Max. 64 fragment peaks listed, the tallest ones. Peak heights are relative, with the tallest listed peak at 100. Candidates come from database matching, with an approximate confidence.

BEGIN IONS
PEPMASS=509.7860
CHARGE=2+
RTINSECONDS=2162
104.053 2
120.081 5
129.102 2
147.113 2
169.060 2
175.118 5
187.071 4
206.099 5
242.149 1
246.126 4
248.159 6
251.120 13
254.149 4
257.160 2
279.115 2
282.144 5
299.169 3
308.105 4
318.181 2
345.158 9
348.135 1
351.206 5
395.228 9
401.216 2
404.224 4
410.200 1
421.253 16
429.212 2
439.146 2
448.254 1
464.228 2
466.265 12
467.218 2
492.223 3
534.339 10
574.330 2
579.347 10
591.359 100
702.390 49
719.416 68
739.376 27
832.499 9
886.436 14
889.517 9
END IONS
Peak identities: 591.359 [y5]; 719.416 [y6]; 702.390 [y6-NH3]; 421.253 [y3]; 534.339 [y4]; 832.499 [y7]; 889.517 [y8]; 175.118 [y1]; 282.144 [b3-H2O]; 120.081 [F immonium]; 187.071 [b2]; 404.224 [y3-NH3]; 299.169 [internal GLQ]; 574.330 [y5-NH3]; 467.218 [b5-H2O]; 318.181 [internal GLF]; 257.160 [y2-NH3]; 169.060 [b2-H2O]; 410.200 [b4-H2O]; 242.149 [internal LQ]
Top hit: EGLQGLFVR (0.99)
PTMs: none
Molecular formula: C46H75N13O13
Calculated monoisotopic mass: 1017.5607 Da
Mass error: -3.2 ppm
Residues the ladder does not order: F7-V8

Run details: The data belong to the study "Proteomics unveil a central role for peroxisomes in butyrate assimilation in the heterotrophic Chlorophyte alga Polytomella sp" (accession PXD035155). The specimen is from Polytomella sp. SAG 198.80. Recorded for this sample: strain: SAG 198.80; material: cells; medium: HBP medium with butyrate (1 gC/L); time: exponential growth phase. The peptides result from digestion with trypsin. The instrument in this experiment was Q Exactive HF.